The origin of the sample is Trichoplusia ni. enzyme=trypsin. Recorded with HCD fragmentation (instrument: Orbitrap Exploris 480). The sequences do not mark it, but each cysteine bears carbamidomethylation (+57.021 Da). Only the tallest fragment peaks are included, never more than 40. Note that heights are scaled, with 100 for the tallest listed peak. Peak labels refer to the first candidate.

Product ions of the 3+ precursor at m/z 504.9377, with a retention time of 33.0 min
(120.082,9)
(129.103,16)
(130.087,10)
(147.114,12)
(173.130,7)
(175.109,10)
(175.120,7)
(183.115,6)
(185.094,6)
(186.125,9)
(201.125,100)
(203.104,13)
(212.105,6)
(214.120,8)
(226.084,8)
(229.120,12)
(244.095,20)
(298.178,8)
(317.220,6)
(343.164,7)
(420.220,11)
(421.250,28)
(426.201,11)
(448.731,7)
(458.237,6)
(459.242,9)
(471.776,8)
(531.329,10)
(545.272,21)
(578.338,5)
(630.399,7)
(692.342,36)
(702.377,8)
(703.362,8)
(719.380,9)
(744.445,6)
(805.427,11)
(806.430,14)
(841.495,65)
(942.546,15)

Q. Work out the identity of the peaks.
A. y_1 at 147.114, y_4 at 531.329, y_5 at 630.399, y_6 at 744.445, y_7 at 841.495, y_7++ at 421.250, y_8 at 942.546, y_8++ at 471.776, y_10++ at 578.338, b_2 at 229.120, y_1-H2O at 129.103, y_1-NH3 at 130.087, a_2 at 201.125, int(NV-CO) at 186.125, int(PN) at 212.105, int(NV) at 214.120, int(EN-H2O) at 226.084, int(EN) at 244.095, int(VTP) at 298.178, int(ENV) at 343.164

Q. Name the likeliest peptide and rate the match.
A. DIENVTPNVVREK (confident)

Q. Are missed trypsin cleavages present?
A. It contains 1, located after R11.

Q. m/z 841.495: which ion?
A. Peak at m/z 841.495, assigned y_7: the last 7 residues (PNVVREK), charge 1+.